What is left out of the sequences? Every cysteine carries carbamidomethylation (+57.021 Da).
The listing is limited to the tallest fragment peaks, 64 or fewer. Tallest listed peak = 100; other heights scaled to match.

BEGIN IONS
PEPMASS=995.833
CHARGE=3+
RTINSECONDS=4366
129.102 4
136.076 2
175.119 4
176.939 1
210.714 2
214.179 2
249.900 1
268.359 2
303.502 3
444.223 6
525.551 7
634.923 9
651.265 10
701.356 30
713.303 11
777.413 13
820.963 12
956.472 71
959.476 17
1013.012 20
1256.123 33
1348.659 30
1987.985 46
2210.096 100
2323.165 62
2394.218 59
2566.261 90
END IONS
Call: KYQGDALWLPNTTRPEWLDGSLPGDR
Conf.: 90%
Other candidates: -
Species: Chlamydomonas reinhardtii
Neutral mass: 2984.477 Da
Explained peaks:
2210.096 → y19
2566.261 → y23
2323.165 → y20
2394.218 → y21
701.356 → y7
1348.659 → b24++
444.223 → y4
175.119 → y1
136.076 → Imm-Y

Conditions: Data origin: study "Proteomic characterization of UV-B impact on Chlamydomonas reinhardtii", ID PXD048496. Species: Chlamydomonas reinhardtii. Recorded for this sample: material: cells, membrane-enriched pellet; treatment: UV-B; time: 16 h; medium: High Salt Medium. Peptides were produced with trypsin as the protease. Instrument of acquisition: Q Exactive HF.